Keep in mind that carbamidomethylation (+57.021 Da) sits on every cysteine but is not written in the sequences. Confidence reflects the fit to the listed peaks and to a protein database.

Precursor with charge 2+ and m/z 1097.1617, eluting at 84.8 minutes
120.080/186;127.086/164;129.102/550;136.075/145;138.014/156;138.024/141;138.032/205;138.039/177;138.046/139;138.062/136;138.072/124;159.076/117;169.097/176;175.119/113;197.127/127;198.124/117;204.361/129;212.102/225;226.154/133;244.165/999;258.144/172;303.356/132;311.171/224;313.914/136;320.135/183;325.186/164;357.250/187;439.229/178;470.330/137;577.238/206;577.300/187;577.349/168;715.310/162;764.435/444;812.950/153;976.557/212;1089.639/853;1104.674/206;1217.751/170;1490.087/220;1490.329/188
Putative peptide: LAGVTIAHGGVIPNINPVLLPK
Est. probability: 45%
Alternatives: LAGVTIAHGGVLPNINPVLLPK (confidence 45%)
The sequence fits with Ile and with Leu.
Peak identities (top candidate): 244.165 y(2), 357.250 y(3), 470.330 y(4), 1104.674 y(10), 1217.751 y(11), 976.557 b(11), 1089.639 b(12), 764.435 b(16)(2+), 812.950 b(17)(2+), 129.102 y(1)-H2O, 226.154 y(2)-H2O, 258.144 internal-GVT, 311.171 internal-NPV, 325.186 internal-IPN, 439.229 internal-PNIN

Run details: Organism of origin: Triticum aestivum. Sample details: material: leaf. Protease: trypsin. The instrument used was Orbitrap Fusion.